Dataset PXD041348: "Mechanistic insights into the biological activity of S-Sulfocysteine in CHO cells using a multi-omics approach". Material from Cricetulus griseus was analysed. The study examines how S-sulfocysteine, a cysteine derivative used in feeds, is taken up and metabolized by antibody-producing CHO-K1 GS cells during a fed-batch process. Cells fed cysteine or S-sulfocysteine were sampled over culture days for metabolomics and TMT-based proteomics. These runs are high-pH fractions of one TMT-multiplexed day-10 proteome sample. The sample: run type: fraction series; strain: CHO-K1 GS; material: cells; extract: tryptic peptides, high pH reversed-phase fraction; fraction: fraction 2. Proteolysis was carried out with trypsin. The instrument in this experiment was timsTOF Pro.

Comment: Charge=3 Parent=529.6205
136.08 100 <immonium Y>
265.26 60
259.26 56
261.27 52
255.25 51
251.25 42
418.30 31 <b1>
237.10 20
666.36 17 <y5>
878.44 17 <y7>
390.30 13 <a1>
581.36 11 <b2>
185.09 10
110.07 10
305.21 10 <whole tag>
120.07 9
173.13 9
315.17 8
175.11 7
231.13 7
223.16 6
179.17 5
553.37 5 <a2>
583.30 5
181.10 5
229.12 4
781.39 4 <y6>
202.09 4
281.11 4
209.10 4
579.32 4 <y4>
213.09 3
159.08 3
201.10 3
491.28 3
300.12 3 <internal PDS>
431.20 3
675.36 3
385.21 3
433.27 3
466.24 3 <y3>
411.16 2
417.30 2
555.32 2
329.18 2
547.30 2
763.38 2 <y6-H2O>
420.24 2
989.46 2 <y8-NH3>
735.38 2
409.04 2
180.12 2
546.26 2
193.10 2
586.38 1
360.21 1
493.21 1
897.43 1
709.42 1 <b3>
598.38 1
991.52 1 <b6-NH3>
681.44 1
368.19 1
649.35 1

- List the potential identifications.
  1) [TMTpro]-LYQPDSLQYR, 0.99

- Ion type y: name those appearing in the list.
  y3, y4, y5, y6 and y7.